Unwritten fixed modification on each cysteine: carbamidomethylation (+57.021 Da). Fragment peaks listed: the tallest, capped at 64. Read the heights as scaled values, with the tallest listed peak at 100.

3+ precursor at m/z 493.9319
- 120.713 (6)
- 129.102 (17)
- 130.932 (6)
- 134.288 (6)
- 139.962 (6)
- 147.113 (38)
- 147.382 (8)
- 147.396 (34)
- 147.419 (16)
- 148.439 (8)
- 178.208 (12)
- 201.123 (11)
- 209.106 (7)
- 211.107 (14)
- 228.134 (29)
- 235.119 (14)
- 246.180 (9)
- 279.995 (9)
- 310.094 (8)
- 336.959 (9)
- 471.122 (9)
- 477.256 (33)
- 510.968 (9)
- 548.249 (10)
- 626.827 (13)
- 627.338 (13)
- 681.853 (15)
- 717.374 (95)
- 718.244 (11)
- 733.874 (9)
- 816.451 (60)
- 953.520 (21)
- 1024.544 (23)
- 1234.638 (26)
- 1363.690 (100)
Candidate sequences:
1. VQEVAHVVEDQVK, high
Elemental formula: C64H106N18O22
Intensity explained: 69%
Organism: Trichoplusia ni
Neutral mass: 1478.774 Da
Fragment matches:
- 120.713 (6) = ?
- 129.102 (17) = y1-H2O
- 130.932 (6) = ?
- 134.288 (6) = ?
- 139.962 (6) = ?
- 147.113 (38) = y1
- 147.382 (8) = ?
- 147.396 (34) = ?
- 147.419 (16) = ?
- 148.439 (8) = ?
- 178.208 (12) = ?
- 201.123 (11) = ?
- 209.106 (7) = ?
- 211.107 (14) = b2-NH3
- 228.134 (29) = b2
- 235.119 (14) = ?
- 246.180 (9) = y2
- 279.995 (9) = ?
- 310.094 (8) = ?
- 336.959 (9) = ?
- 471.122 (9) = ?
- 477.256 (33) = y8²⁺
- 510.968 (9) = ?
- 548.249 (10) = ?
- 626.827 (13) = y11²⁺
- 627.338 (13) = ?
- 681.853 (15) = y12-H2O²⁺
- 717.374 (95) = y6
- 718.244 (11) = ?
- 733.874 (9) = ?
- 816.451 (60) = y7
- 953.520 (21) = y8
- 1024.544 (23) = y9
- 1234.638 (26) = y11-H2O
- 1363.690 (100) = y12-NH3

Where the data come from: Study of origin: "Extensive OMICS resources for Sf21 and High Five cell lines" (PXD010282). The study covers Spodoptera frugiperda and Trichoplusia ni. Experimental condition: strain: High Five; material: cells; extract: tryptic peptides, high pH reversed-phase prefractionated; method: MaxQuant Andromeda peak list, HCD FTMS. Proteins were cut into peptides with trypsin. Processing: isotope clusters collapsed and converted to charge 1; other peaks left as measured.